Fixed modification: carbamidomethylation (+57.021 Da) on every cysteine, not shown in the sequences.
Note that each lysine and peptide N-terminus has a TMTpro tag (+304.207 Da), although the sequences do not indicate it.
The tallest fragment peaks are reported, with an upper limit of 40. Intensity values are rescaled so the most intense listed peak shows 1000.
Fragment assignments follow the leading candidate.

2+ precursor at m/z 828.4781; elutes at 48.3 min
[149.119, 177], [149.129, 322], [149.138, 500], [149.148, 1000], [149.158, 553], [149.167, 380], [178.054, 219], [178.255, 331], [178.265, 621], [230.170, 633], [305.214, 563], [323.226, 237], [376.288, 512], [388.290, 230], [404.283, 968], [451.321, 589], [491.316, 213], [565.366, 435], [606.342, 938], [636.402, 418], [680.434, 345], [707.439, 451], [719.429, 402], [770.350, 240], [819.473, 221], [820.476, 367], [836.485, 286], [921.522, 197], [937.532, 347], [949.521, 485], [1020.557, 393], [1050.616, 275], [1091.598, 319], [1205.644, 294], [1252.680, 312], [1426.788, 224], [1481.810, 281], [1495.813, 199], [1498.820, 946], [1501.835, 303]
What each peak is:
y1	451.321
y2	565.366
y3	636.402
y4	707.439
y5	836.485
y6	937.532
y7	1050.616
y9	1252.680
b1	404.283
b2	491.316
b3	606.342
b4	719.429
b5	820.476
b6	949.521
b7	1020.557
b8	1091.598
b9	1205.644
a1	376.288
a6	921.522
precursor-H2O^2+	819.473
intact tag	305.214
Shortlist:
#1 VSDLTQ(deam)AANK | 99%
Mods: deamidation on Q6
Theoretical neutral mass: 1654.9387 Da
Backbone bonds with an ion: 9 of 9
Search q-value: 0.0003
Protein match: Desmin (Des, P31001)
Organism: Mus musculus
Precursor neutral mass: 1654.942 Da
Order taken from the database: none

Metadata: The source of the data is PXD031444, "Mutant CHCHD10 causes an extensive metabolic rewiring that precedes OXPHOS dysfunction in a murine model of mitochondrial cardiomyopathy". Taxonomy: Mus musculus. Recorded for this sample: material: heart. Digestion: trypsin. Precursors were fragmented using HCD; instrument: Orbitrap Fusion Lumos.